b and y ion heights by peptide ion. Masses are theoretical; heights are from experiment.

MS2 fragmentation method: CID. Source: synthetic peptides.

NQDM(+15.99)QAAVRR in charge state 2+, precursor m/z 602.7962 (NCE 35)
175.12 8 y1
243.11 13 b2
331.22 6 y2
358.14 10 b3
424.23 100 y7²⁺
430.29 5 y3
481.75 15 y8²⁺
501.33 13 y4
505.17 18 b4
545.77 22 y9²⁺
572.36 56 y5
633.23 2 b5
700.42 3 y6
704.27 7 b6
775.30 7 b7
847.46 5 y7
874.37 16 b8
962.48 9 y8
1030.47 11 b9

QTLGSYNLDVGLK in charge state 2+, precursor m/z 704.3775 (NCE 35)
230.11 14 b2
260.20 8 y2
317.22 70 y3
343.20 12 b3
400.22 4 b4
416.29 60 y4
461.26 5 y8²⁺
487.25 9 b5
504.77 5 y9²⁺
531.31 63 y5
533.28 17 y10²⁺
589.82 89 y11²⁺
640.35 15 y12²⁺
644.40 36 y6
650.31 10 b6
758.44 95 y7
764.36 3 b7
877.44 5 b8
921.50 100 y8
992.47 23 b9
1008.54 41 y9
1065.56 97 y10
1091.54 14 b10
1148.56 2 b11
1178.64 54 y11
1261.64 17 b12
1279.69 2 y12

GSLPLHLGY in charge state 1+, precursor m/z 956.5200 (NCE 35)
352.19 1 y3
355.20 1 b4
468.28 2 b5
489.25 18 y4
602.33 1 y5
605.34 51 b6
699.38 69 y6
718.42 100 b7
775.45 86 b8
812.47 8 y7
899.50 1 y8

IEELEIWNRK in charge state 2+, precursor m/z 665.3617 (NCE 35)
243.13 37 b2
303.21 7 y2
358.71 3 y5²⁺
372.18 48 b3
417.26 26 y3
423.24 4 y6²⁺
479.78 20 y7²⁺
485.26 17 b4
544.30 82 y8²⁺
592.31 4 b9²⁺
603.34 100 y4
608.82 44 y9²⁺
614.30 31 b5
716.42 89 y5
727.39 9 b6
845.46 83 y6
913.47 4 b7
958.55 36 y7
1027.51 2 b8
1087.59 37 y8
1183.61 14 b9
1216.63 3 y9

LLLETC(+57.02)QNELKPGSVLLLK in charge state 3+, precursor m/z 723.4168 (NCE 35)
227.18 6 b2
260.20 1 y2
293.22 1 y5²⁺
340.26 3 b3
365.25 1 y7²⁺
373.28 1 y3
413.77 2 y8²⁺
469.30 3 b4
477.82 3 y9²⁺
486.36 1 y4
534.36 2 y10²⁺
570.35 1 b5
585.43 1 y5
598.88 1 y11²⁺
655.91 3 y12²⁺
671.86 1 b11²⁺
672.47 1 y6
729.49 1 y7
730.38 1 b6
792.41 1 b14²⁺
799.95 14 y14²⁺
826.54 14 y8
841.94 2 b15²⁺
850.47 41 y15²⁺
858.44 1 b7
898.48 1 b16²⁺
915.00 49 y16²⁺
954.63 2 y9
955.03 2 b17²⁺
971.54 100 y17²⁺
972.48 44 b8
1011.57 1 b18²⁺
1028.08 4 y18²⁺
1067.72 1 y10
1101.52 1 b9
1196.76 1 y11
1214.61 3 b10
1310.80 1 y12
1342.70 1 b11
1438.86 1 y13
1439.76 1 b12
1682.88 1 b15
1795.96 1 b16

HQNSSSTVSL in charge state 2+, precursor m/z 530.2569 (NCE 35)
219.13 53 y2
266.12 1 b2
277.62 1 b5²⁺
318.20 4 y3
321.14 1 b6²⁺
371.66 1 b7²⁺
380.17 1 b3
419.25 3 y4
421.19 25 b8²⁺
464.71 67 b9²⁺
467.20 2 b4
506.28 2 y5
554.23 3 b5
593.31 1 y6
641.26 4 b6
680.35 1 y7
742.31 8 b7
794.39 1 y8
841.38 100 b8
922.45 1 y9
928.41 7 b9

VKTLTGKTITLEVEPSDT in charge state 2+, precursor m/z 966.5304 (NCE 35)
322.12 1 y3
329.22 1 b3
419.18 52 y4
442.30 1 b4
522.33 1 b10²⁺
543.35 2 b5
548.22 9 y5
578.87 1 b11²⁺
600.37 1 b6
643.39 2 b12²⁺
647.29 3 y6
692.92 3 b13²⁺
695.36 1 y13²⁺
728.47 7 b7
757.45 15 b14²⁺
776.33 10 y7
802.42 1 y15²⁺
805.97 3 b15²⁺
829.51 3 b8
849.49 4 b16²⁺
852.95 1 y16²⁺
889.41 7 y8
907.00 58 b17²⁺
917.00 2 y17²⁺
942.60 20 b9
990.46 4 y9
1043.65 9 b10
1103.55 1 y10
1156.73 38 b11
1204.59 1 y11
1285.77 21 b12
1332.69 1 y12
1384.84 42 b13
1389.71 6 y13
1490.76 4 y14
1513.88 100 b14
1603.84 2 y15
1610.94 1 b15
1697.97 1 b16
1704.89 4 y16

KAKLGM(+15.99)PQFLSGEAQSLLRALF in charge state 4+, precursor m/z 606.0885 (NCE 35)
200.14 1 b2
215.80 1 b6³⁺
221.16 1 b4²⁺
248.15 1 b7³⁺
249.67 1 b5²⁺
279.17 4 y2
310.20 1 y5²⁺
323.19 1 b6²⁺
350.21 2 y3
366.74 3 y6²⁺
371.72 1 b7²⁺
377.55 1 b10³⁺
406.56 1 b11³⁺
410.26 4 y7²⁺
425.57 1 b12³⁺
435.75 1 b8²⁺
441.32 1 b4
468.58 2 b13³⁺
474.29 2 y8²⁺
492.26 7 b14³⁺
498.34 2 b5
506.31 12 y4
509.28 1 b9²⁺
509.81 1 y9²⁺
534.95 15 b15³⁺
563.96 18 b16³⁺
574.33 1 y10²⁺
602.84 1 y11²⁺
609.34 1 b11²⁺
619.39 43 y5
637.85 2 b12²⁺
645.38 1 b6
646.35 1 y12²⁺
691.38 18 b19³⁺
702.37 24 b13²⁺
702.90 24 y13²⁺
715.06 100 b20³⁺
732.48 11 y6
737.89 16 b14²⁺
741.40 4 y20³⁺
742.43 1 b7
765.08 1 y21³⁺
776.43 1 y14²⁺
801.92 17 b15²⁺
819.51 14 y7
840.46 1 y15²⁺
845.44 19 b16²⁺
870.49 1 b8
901.98 8 b17²⁺
947.57 1 y8
958.52 1 b18²⁺
962.50 1 y17²⁺
1017.55 1 b9
1018.60 1 y9
1036.57 1 b19²⁺
1047.56 1 y19²⁺
1072.09 12 b20²⁺
1111.60 1 y20²⁺
1147.12 1 y21²⁺

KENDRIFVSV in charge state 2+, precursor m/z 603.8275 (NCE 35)
205.12 8 y2
258.14 2 b2
304.19 2 y3
322.16 1 b5²⁺
372.19 1 b3
378.70 2 b6²⁺
418.24 1 y7²⁺
451.26 2 y4
452.24 18 b7²⁺
475.26 1 y8²⁺
501.77 100 b8²⁺
545.29 32 b9²⁺
564.34 1 y5
643.32 6 b5
720.44 18 y6
756.40 9 b6
835.47 3 y7
903.47 13 b7
949.51 15 y8
1002.54 18 b8
1078.55 25 y9
1089.57 2 b9

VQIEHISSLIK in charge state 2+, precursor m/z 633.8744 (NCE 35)
228.13 26 b2
260.20 6 y2
274.18 1 y5²⁺
304.16 1 b5²⁺
341.22 11 b3
373.28 4 y3
399.25 9 y7²⁺
404.22 1 b7²⁺
460.31 10 y4
463.77 4 y8²⁺
470.26 8 b4
504.28 5 b9²⁺
520.31 40 y9²⁺
547.34 27 y5
584.34 24 y10²⁺
607.32 17 b5
660.43 19 y6
720.40 18 b6
797.49 45 y7
807.44 10 b7
894.47 5 b8
926.53 67 y8
1007.55 16 b9
1039.61 100 y9
1120.64 27 b10
1167.67 1 y10

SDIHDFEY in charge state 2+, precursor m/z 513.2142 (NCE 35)
182.08 40 y1
203.07 1 b2
227.11 1 b4²⁺
311.12 2 y2
316.15 1 b3
358.16 1 b6²⁺
422.68 21 b7²⁺
453.21 3 b4
458.19 1 y3
568.24 3 b5
573.22 1 y4
710.28 1 y5
715.30 10 b6
823.36 2 y6
844.35 100 b7
938.39 1 y7

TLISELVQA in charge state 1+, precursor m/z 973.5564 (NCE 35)
317.18 1 y3
328.22 1 b3
415.26 1 b4
430.27 1 y4
544.30 9 b5
559.31 2 y5
646.34 5 y6
657.38 42 b6
756.45 100 b7
759.42 6 y7
884.51 55 b8